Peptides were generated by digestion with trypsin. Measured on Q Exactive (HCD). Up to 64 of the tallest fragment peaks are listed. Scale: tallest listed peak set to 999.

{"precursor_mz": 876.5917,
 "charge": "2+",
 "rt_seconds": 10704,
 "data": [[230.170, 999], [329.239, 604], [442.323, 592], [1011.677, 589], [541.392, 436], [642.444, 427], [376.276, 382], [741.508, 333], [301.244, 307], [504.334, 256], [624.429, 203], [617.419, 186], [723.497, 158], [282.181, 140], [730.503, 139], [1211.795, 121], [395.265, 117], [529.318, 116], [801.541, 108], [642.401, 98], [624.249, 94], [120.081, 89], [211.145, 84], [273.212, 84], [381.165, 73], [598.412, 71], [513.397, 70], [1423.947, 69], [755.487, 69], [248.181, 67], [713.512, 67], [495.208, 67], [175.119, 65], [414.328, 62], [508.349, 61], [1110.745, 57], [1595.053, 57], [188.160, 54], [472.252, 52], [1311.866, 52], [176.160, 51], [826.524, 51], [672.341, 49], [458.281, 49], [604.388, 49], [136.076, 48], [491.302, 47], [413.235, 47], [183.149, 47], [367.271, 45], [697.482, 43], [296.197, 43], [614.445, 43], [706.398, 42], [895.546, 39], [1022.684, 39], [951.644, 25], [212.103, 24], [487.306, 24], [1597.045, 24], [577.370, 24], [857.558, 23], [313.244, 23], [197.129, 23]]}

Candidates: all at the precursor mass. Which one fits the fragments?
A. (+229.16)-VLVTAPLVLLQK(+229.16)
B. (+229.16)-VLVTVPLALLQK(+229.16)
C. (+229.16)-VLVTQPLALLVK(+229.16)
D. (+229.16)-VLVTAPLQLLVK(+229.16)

The answer is B, (+229.16)-VLVTVPLALLQK(+229.16).

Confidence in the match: confident, 99%
Assigned peaks: y1 at 376.276, y2 at 504.334, y3 at 617.419, y4 at 730.503, y5 at 801.541, y7 at 1011.677, y8 at 1110.745, y9 at 1211.795, y11 at 1423.947, b1 at 329.239, b2 at 442.323, b3 at 541.392, b4 at 642.444, b5 at 741.508, b7 at 951.644, b8 at 1022.684, y2-NH3 at 487.306, b4-H2O at 624.429, b5-H2O at 723.497, a1 at 301.244, a2 at 414.328, a3 at 513.397, a4 at 614.445, a5 at 713.512, PL-CO internal at 183.149, VP internal at 197.129, PL internal at 211.145, PLA internal at 282.181, PLAL internal at 395.265, PLALL internal at 508.349, tag ion at 230.170